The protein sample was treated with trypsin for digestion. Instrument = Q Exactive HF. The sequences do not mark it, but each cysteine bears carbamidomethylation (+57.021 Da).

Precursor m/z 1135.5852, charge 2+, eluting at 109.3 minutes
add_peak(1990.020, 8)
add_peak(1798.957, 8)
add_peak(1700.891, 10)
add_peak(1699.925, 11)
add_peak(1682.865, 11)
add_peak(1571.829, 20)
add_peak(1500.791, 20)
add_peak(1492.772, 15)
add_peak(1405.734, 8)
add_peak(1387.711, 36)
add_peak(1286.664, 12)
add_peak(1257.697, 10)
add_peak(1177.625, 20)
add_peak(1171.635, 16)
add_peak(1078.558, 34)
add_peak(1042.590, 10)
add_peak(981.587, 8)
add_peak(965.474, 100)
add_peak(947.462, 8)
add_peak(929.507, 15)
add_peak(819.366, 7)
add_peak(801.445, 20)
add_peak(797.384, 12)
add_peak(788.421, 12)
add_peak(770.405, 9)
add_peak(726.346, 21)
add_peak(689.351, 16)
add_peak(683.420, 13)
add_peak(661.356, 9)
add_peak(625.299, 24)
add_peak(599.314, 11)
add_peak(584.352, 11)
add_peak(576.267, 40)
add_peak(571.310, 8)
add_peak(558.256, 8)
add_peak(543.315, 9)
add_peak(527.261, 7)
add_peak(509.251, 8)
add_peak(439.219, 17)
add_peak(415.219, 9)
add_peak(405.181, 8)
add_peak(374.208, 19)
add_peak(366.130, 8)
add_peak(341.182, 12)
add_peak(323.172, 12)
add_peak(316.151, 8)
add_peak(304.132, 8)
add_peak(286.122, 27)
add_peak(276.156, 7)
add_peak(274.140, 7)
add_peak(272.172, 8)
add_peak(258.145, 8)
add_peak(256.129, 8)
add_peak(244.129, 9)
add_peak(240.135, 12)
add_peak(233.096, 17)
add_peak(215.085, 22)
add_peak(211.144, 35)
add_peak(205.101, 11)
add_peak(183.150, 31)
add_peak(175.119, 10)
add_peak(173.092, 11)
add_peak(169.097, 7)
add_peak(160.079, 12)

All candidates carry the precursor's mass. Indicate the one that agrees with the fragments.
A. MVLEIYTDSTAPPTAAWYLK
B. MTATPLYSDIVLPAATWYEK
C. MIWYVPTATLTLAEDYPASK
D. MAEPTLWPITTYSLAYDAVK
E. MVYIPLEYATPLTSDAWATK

Choice B (MTATPLYSDIVLPAATWYEK). b and y ions with a match: 1 for A, 13 for B, 0 for C, 0 for D and 1 for E.

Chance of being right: 0.90
What each peak is:
  276.16 y2
  439.22 y3
  625.30 y4
  726.35 y5
  797.38 y6
  965.47 y8
  1078.56 y9
  1177.63 y10
  1405.73 y12
  1492.77 y13
  233.10 b2
  304.13 b3
  405.18 b4
  258.15 y2-H2O
  947.46 y8-H2O
  215.09 b2-H2O
  286.12 b3-H2O
  205.10 a2
  169.10 PA internal
  173.09 TA internal
  183.15 PL-CO internal
  211.14 PL internal
  240.14 PAA internal
  244.13 AAT internal
  256.13 TAT-H2O internal
  274.14 TAT internal
  316.15 SDI internal
  341.18 PAAT internal
  366.13 YSD internal
  374.21 PLY internal
  415.22 SDIV internal
  527.26 PAATW internal
  576.27 PLYSD internal
  689.35 PLYSDI internal